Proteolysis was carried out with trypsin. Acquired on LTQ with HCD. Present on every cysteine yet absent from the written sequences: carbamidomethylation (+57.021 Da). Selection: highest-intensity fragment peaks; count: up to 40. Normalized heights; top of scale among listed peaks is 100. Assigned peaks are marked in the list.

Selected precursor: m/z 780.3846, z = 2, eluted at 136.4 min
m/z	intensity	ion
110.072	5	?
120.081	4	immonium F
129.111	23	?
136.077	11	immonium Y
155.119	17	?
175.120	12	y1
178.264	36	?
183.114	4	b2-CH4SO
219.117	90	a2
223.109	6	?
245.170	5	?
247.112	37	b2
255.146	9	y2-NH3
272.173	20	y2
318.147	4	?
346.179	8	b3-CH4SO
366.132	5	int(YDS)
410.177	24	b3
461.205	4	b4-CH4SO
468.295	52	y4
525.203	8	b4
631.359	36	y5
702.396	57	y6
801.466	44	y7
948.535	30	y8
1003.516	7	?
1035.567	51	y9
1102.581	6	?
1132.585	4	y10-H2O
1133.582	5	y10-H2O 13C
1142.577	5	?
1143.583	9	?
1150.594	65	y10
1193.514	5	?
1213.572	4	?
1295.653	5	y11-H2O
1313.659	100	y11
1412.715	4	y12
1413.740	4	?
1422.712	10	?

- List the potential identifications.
  M[+15.9949]VYDSFVAYPVPR
Conf.: 0.99

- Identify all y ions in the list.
  y1, y2, y4, y5, y6, y7, y8, y9, y10, y11 and y12.